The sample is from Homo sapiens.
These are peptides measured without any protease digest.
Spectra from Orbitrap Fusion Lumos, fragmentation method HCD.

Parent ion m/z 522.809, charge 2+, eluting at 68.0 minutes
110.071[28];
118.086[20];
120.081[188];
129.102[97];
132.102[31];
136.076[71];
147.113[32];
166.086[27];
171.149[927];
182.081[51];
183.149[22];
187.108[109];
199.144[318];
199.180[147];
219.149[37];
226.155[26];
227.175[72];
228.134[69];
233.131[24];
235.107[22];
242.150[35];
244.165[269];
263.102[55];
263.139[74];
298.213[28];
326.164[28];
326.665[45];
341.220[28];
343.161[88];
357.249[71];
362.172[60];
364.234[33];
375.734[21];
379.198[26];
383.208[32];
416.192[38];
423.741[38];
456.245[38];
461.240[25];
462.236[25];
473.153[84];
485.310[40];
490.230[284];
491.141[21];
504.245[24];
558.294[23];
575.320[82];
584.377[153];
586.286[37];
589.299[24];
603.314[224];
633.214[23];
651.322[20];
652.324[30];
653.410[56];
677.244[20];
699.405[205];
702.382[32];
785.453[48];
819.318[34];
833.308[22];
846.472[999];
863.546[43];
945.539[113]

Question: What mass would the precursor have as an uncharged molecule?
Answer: The value is 1043.603 Da, the product of (m/z − 1.00728) and 2.

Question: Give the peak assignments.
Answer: y1 (147.113), y2 (244.165), y3 (357.249), y4 (485.310), y5 (584.377), y6 (699.405), y7 (846.472), y7++ (423.741), y8 (945.539), b2 (199.144), b4 (461.240), y1-H2O (129.102), y2-H2O (226.155), a2 (171.149), internal VQ (228.134), internal FD-CO (235.107), internal QI (242.150), internal FD (263.102), internal VQI (341.220), internal DVQ (343.161), internal VFD (362.172), internal DVQI (456.245), internal FDVQ (490.230), Imm-F (120.081)

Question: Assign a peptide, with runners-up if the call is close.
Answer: VVFDVQIPK
Posterior probability: 0.99
Alternatives: none close

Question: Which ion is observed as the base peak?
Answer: The ion y7 accounts for m/z 846.472: the last 7 residues (FDVQIPK), charge 1+.

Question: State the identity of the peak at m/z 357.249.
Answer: You are looking at y3 at m/z 357.249, which corresponds to the last 3 residues (IPK), charge 1+.

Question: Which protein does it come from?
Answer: Inter-alpha-trypsin inhibitor heavy chain H2 (ITIH2, P19823), residues 104 to 112.

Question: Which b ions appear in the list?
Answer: b2 and b4.